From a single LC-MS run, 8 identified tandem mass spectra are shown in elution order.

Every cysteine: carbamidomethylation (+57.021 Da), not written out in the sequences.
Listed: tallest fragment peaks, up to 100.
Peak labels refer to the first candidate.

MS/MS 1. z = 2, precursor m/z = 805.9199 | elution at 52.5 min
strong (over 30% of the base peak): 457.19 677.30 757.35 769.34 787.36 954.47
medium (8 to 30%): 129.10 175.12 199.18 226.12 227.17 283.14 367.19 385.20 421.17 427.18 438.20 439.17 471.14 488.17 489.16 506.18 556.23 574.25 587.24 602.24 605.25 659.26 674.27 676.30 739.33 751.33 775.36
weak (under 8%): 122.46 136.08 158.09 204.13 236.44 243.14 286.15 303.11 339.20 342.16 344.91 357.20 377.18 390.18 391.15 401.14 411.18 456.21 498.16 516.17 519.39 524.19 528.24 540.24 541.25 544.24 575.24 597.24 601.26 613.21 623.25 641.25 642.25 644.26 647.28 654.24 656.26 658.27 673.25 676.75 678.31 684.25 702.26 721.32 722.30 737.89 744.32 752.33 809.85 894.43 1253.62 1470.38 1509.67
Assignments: {"175.12": "y1 +R", "377.18": "y3 +SD", "744.32": "y6 +THE", "954.47": "y8 +PL", "1253.62": "y11 +GNK", "227.17": "b2 +IL", "158.09": "y1-NH3", "199.18": "a2"}
Best match: ILMGNKPLTHESDR - 90%
Modifications: none
Mass error: +0.4 ppm
Bonds covered: 6 of 13
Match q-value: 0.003
Organism: Chlamydomonas reinhardtii

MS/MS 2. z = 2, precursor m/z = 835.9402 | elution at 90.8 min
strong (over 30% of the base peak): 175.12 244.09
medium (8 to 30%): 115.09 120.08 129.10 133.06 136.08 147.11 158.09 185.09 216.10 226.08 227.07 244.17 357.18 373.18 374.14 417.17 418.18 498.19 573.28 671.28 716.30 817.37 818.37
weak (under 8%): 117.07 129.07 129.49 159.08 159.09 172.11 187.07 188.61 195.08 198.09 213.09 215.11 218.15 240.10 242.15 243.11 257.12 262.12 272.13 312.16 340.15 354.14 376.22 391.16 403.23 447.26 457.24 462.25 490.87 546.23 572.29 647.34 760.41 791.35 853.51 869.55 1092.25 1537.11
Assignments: {"147.11": "y1 +K", "218.15": "y2 +A", "376.22": "y4 +SA", "447.26": "y5 +A", "647.34": "y7 +AE", "244.09": "b2 +DQ", "357.18": "b3 +L", "129.10": "y1-H2O", "226.08": "b2-H2O", "227.07": "b2-NH3", "340.15": "b3-NH3", "216.10": "a2"}
Best match: DQLLAQNQLAEASAAK - 99%
Modifications: none
Mass error: +1.4 ppm
Bonds covered: 7 of 15
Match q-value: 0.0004
Organism: Chlamydomonas reinhardtii

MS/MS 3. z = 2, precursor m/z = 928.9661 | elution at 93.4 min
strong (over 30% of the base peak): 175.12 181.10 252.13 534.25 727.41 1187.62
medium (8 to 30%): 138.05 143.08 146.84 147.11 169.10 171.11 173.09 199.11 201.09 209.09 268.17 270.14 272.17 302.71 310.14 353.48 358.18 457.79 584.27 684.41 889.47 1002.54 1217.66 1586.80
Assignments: {"175.12": "y1 +R", "534.25": "y4 +CQA", "1002.54": "y8", "1187.62": "y10 +GQ", "143.08": "b2 +AA", "252.13": "internal PTA-H2O", "270.14": "internal PTA", "584.27": "internal PTAEGQ"}
Best match: AAEPTAEGQIIIECQAR - 90%
Modifications: only the fixed ones
Mass error: +4.2 ppm
Bonds covered: 5 of 16
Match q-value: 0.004
Organism: Chlamydomonas reinhardtii

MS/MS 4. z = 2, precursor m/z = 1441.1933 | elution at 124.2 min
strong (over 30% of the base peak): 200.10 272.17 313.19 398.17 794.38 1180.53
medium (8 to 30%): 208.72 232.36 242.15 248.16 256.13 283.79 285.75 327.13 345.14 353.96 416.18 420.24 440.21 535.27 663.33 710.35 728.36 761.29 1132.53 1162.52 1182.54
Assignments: {"248.16": "y2 +TK", "420.24": "y4 +TA", "535.27": "y5 +D", "663.33": "y6 +Q", "794.38": "y7 +M", "1180.53": "y11", "313.19": "b3 +IAQ", "728.36": "b8", "1162.52": "y11-H2O", "1132.53": "y24-H2O^2", "710.35": "b8-H2O", "200.10": "internal AQ", "242.15": "internal GAL", "256.13": "internal PAS", "327.13": "internal QDT-H2O", "345.14": "internal QDT", "416.18": "internal QATD"}
Best match: IAQATDGALASGAM(+15.99)GTGVLPASMMQDTATK - 90%
Modifications: oxidation on M14
Mass error: +1.8 ppm
Bonds covered: 8 of 29
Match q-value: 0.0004
Organism: Chlamydomonas reinhardtii

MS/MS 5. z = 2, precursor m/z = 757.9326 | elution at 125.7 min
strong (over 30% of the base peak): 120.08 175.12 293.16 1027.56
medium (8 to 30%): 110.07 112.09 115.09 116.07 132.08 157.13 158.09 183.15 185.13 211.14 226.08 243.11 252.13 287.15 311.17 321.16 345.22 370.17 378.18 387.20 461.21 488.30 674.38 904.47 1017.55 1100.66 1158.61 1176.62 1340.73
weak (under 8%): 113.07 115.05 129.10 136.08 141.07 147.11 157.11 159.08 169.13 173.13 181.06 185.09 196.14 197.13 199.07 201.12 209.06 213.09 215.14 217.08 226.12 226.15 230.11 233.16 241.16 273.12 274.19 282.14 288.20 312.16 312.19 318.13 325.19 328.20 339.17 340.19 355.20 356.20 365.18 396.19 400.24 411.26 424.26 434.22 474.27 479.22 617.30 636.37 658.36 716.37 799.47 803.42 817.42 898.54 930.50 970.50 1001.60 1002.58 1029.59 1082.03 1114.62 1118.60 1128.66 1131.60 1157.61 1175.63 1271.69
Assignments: {"175.12": "y1 +R", "387.20": "y3 +PD", "617.30": "y5 +MV", "716.37": "y6 +V", "817.42": "y7 +T", "930.50": "y8 +I", "1027.56": "y9 +P", "185.13": "b2 +AL", "488.30": "b4 +FR", "799.47": "b7 +PIT", "400.24": "b7^2", "898.54": "b8 +V", "1029.59": "b9 +M", "1128.66": "b10 +V", "1340.73": "b12 +PD", "157.11": "y1-H2O", "158.09": "y1-NH3", "273.12": "y2-NH3", "370.17": "y3-NH3", "157.13": "a2", "1001.60": "a9", "1100.66": "a10", "312.16": "internal VPD", "312.19": "internal PIT", "411.26": "internal PITV", "112.09": "immonium R-NH3", "120.08": "immonium F"}
Best match: ALFRPITVMVPDR - 99%
Modifications: none
Mass error: +4.4 ppm
Bonds covered: 9 of 12
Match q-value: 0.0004

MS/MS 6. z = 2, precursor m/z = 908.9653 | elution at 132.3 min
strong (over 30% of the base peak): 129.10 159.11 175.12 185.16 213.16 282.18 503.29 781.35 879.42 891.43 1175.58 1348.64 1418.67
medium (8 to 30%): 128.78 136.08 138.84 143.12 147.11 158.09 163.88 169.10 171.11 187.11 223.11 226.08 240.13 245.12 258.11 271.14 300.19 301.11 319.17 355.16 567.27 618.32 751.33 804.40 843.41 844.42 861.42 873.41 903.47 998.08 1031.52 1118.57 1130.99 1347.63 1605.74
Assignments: {"175.12": "y1 +R", "319.17": "y3 +SG", "503.29": "y5 +LA", "618.32": "y6 +D", "804.40": "y7 +W", "903.47": "y8 +V", "1031.52": "y10 +GA", "1118.57": "y11 +S", "1175.58": "y12 +G", "1347.63": "y14 +GD", "1418.67": "y15 +A", "213.16": "b2 +VI", "300.19": "b3 +S", "158.09": "y1-NH3", "282.18": "b3-H2O", "185.16": "a2", "143.12": "internal VA-CO", "159.11": "internal SV-CO", "169.10": "internal SV-H2O", "171.11": "internal VA", "187.11": "internal SV", "301.11": "internal AGDG"}
Best match: VISVAGDGSGAVWDLASGR - 99%
Modifications: none
Mass error: +2.5 ppm
Bonds covered: 13 of 18
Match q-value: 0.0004
Organism: Chlamydomonas reinhardtii

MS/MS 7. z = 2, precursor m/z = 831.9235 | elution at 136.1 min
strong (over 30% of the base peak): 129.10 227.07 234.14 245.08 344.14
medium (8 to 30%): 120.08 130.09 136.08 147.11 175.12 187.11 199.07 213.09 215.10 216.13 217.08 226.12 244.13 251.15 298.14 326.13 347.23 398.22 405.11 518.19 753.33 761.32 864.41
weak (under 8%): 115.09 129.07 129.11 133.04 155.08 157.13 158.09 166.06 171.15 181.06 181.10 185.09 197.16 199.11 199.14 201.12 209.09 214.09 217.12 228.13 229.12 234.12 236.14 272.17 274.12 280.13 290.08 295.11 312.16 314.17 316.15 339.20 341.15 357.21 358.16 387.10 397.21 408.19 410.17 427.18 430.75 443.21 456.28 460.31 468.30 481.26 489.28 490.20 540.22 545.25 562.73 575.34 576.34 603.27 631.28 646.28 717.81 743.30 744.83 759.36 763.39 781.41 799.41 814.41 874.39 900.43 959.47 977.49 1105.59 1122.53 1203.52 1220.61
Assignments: {"147.11": "y1 +K", "234.14": "y2 +S", "347.23": "y3 +L", "460.31": "y4 +L", "575.34": "y5 +D", "864.41": "y7 +CE", "977.49": "y8 +I", "1105.59": "y9 +K", "1220.61": "y10 +D", "245.08": "b2 +ED", "344.14": "b3 +V", "443.21": "b4 +V", "799.41": "b7 +DKI", "1203.52": "b10 +CED", "129.10": "y1-H2O", "130.09": "y1-NH3", "216.13": "y2-H2O", "217.12": "y2-NH3", "227.07": "b2-H2O", "326.13": "b3-H2O", "781.41": "b7-H2O", "217.08": "a2", "316.15": "a3", "171.15": "internal VV-CO", "187.11": "internal DV-CO", "199.14": "internal VV", "201.12": "internal LS", "215.10": "internal DV", "229.12": "internal DL", "244.13": "internal DK", "274.12": "internal IC", "290.08": "internal CE", "314.17": "internal DVV", "357.21": "internal DKI", "358.16": "internal EDL", "387.10": "internal CED-H2O", "405.11": "internal CED", "456.28": "internal VDKI", "518.19": "internal ICED", "133.04": "immonium C(cam)"}
Best match: EDVVDKICEDLLSK - 99%
Modifications: only the fixed ones
Mass error: +8.6 ppm
Bonds covered: 11 of 13
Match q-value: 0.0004

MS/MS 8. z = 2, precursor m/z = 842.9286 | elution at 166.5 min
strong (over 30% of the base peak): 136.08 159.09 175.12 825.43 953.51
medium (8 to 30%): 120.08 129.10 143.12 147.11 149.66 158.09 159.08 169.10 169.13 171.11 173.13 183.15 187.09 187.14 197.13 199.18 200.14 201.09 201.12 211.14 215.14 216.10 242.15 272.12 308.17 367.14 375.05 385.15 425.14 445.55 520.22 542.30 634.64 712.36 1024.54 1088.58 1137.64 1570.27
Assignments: {"175.12": "y1 +R", "712.36": "y6", "953.51": "y9 +GAL", "1024.54": "y10 +A", "1137.64": "y11 +L", "385.15": "b3 +(-17.03)-QSW", "158.09": "y1-NH3", "367.14": "b3-H2O", "201.12": "internal SL", "242.15": "internal LAG", "136.08": "immonium Y", "159.09": "immonium W"}
Best match: (-17.03)-QSWYLAGALEHSLAR - 90%
Modifications: cyclisation to pyroglutamate on the N-terminus
Mass error: +3.4 ppm
Bonds covered: 6 of 14
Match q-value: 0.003
Organism: Chlamydomonas reinhardtii

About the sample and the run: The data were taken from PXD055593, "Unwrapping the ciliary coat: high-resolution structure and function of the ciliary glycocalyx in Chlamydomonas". The sample originates from Chlamydomonas reinhardtii. Isolated cilia lysed in Tris/SDS buffer with sonication, 60 µg protein digested with trypsin and desalted; nano-LC on a 50 cm C18 column, Q Exactive HF, in-source collision-induced dissociation MS/MS for N-glycopeptide identification. The sample: strain: M32; genotype: wild type; material: isolated cilia. Protease: trypsin. The peptide ions were fragmented by HCD; the mass spectrometer was Q Exactive HF.